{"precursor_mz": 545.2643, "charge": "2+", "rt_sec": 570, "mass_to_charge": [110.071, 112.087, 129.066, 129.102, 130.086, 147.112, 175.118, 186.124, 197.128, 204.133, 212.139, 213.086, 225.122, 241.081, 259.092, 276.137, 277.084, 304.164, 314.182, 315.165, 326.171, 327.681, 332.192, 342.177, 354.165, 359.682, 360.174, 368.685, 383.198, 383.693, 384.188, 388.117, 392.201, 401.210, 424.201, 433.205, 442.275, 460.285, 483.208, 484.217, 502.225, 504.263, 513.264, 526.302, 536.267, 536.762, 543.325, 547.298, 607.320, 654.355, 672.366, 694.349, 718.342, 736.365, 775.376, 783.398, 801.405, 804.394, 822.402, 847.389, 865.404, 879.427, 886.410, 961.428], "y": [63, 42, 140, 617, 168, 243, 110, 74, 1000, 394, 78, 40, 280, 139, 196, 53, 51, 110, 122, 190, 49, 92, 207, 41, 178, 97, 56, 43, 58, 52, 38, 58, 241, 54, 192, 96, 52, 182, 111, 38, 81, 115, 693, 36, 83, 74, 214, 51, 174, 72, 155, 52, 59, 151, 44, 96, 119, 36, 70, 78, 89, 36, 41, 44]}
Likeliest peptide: [Glu->pyro-Glu]-EIEEM[Oxidation]KQGK, 0.75
Measured neutral mass: 1088.514 Da
Annotation: 129.102: y1-H2O+ | 130.086: y1-NH3+ | 147.112: y1+ | 186.124: y2-H2O+ | 197.128: a2+ | 204.133: y2+ | 225.122: b2+ | 241.081: int. EE-H2O | 259.092: int. EE | 276.137: int. M[Oxidation]K | 277.084: int. EM[Oxidation] | 304.164: y5++ | 314.182: y3-H2O+ | 315.165: y3-NH3+ | 326.171: a3+ | 332.192: y3+ | 354.165: b3+ | 359.682: y6-H2O++ | 360.174: y6-NH3++ | 368.685: y6++ | 401.210: y7-CH4SO++ | 424.201: y7-H2O++ | 433.205: y7++ | 442.275: y4-H2O+ | 460.285: y4+ | 483.208: b4+ | 513.264: parent-CH4SO++ | 543.325: y5-CH4SO+ | 607.320: y5+ | 672.366: y6-CH4SO+ | 736.365: y6+ | 801.405: y7-CH4SO+ | 847.389: y7-H2O+ | 865.404: y7+

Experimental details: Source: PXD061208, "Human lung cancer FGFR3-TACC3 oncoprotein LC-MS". Sample organism: Homo sapiens. Recorded for this sample: strain: A549; material: cell lysate immunoprecipitate; genotype: FGFR3 overexpression; extract: anti-FLAG immunoprecipitation. The peptides result from digestion with trypsin. Spectra were recorded on Orbitrap Exploris 480 using HCD fragmentation.